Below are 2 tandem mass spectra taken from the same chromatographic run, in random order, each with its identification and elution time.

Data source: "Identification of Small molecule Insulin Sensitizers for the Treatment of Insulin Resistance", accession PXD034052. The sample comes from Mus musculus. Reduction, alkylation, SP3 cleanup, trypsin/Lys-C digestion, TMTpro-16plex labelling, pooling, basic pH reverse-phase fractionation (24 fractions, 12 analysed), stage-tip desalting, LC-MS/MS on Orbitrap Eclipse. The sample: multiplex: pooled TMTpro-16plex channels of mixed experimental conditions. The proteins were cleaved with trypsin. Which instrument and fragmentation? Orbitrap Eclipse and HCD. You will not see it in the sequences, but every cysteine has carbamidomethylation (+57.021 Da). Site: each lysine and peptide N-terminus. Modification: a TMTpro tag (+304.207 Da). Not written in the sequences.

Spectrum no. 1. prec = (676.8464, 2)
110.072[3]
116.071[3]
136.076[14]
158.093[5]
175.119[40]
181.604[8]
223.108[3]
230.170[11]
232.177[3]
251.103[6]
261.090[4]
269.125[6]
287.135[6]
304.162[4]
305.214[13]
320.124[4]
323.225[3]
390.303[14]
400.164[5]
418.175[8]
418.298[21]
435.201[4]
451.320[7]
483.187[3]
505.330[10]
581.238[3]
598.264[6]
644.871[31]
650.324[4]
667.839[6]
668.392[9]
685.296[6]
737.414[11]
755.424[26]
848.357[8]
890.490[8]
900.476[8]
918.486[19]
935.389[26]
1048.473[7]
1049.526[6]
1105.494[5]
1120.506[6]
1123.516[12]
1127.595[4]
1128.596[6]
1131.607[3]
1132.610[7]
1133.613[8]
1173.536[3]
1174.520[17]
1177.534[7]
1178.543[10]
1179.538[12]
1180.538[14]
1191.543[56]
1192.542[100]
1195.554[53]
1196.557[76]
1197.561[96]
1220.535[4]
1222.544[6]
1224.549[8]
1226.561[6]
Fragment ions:
y1	175.119
y2	304.162
y3	435.201
y4	598.264
y5	685.296
y6	848.357
y7	935.389
b1	418.298
b2	505.330
b3	668.392
b4	755.424
b5	918.486
b6	1049.526
y1-NH3	158.093
y2-NH3	287.135
y3-NH3	418.175
y4-NH3	581.238
b4-H2O	737.414
b5-H2O	900.476
a1	390.303
a5	890.490
precursor-H2O²⁺	667.839
imm Y	136.076
cleaved tag	305.214
Candidate: ISYSYMER
ID confidence: confident
Retention time: 16.4 min

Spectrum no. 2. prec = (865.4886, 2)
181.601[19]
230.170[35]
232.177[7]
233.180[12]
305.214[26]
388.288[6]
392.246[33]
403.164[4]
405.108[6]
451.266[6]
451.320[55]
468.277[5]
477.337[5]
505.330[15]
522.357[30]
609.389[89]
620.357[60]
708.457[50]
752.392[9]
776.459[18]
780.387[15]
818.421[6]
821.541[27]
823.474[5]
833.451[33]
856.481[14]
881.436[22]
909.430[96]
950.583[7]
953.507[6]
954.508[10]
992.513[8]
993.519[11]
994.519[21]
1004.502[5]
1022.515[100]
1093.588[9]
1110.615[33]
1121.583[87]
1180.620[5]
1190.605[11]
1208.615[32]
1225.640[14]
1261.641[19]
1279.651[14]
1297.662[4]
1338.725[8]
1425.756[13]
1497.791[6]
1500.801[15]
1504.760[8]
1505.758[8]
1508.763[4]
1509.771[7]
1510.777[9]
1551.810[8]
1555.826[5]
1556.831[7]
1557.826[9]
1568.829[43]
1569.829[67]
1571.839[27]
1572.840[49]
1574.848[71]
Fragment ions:
y1	451.320
y2	522.357
y3	609.389
y4	708.457
y5	821.541
y6	950.583
y7	1110.615
y8	1225.640
y9	1338.725
b1	392.246
b2	505.330
b3	620.357
b4	780.387
b5	909.430
b6	1022.515
b7	1121.583
b8	1208.615
b9	1279.651
y7-NH3	1093.588
b6-H2O	1004.502
b8-H2O	1190.605
b9-H2O	1261.641
a2	477.337
a4	752.392
a5	881.436
a6	994.519
a8	1180.620
precursor-H2O²⁺	856.481
internal CEI	403.164
internal DCE	405.108
cleaved tag	305.214
Candidate: SLDCEIVSAK
ID confidence: confident
Retention time: 27.4 min